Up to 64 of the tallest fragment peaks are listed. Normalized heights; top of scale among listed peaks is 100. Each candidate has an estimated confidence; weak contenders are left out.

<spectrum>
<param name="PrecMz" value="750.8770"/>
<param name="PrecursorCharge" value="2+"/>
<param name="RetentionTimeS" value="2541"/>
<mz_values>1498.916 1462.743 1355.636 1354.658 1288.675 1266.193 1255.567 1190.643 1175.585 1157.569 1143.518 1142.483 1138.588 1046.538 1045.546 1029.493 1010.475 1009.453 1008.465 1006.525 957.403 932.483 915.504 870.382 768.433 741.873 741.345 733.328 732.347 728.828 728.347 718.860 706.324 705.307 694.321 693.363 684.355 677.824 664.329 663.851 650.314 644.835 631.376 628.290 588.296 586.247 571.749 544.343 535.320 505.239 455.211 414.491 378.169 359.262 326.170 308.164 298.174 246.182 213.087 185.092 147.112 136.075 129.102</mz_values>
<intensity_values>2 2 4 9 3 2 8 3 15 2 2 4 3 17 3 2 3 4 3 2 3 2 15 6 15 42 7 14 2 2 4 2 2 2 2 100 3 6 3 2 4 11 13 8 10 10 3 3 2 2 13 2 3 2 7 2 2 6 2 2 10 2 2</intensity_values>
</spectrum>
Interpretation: DPIEMFHSGQLVK, confident, 99%
Modifications: none | Calculated mass: 1499.7442 Da | Observed mass: 1499.739 Da
Fragment ions:
  129.102 y1-H2O
  147.112 y1
  185.092 a2
  213.087 b2
  246.182 y2
  298.174 a3
  308.164 b3-H2O
  326.170 b3
  359.262 y3
  455.211 b4
  544.343 y5
  571.749 b10²⁺
  586.247 b5
  588.296 y10²⁺
  628.290 b11²⁺
  631.376 y6
  644.835 y11²⁺
  677.824 b12²⁺
  684.355 y12-H2O²⁺
  693.363 y12²⁺
  733.328 b6
  741.873 precursor-H2O²⁺
  768.433 y7
  870.382 b7
  915.504 y8
  957.403 b8
  1046.538 y9
  1142.483 b10
  1157.569 y10-H2O
  1175.585 y10
  1255.567 b11
  1288.675 y11
  1354.658 b12

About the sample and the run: Sample conditions: run type: standard. The fragmentation method was HCD. Source: synthetic peptides.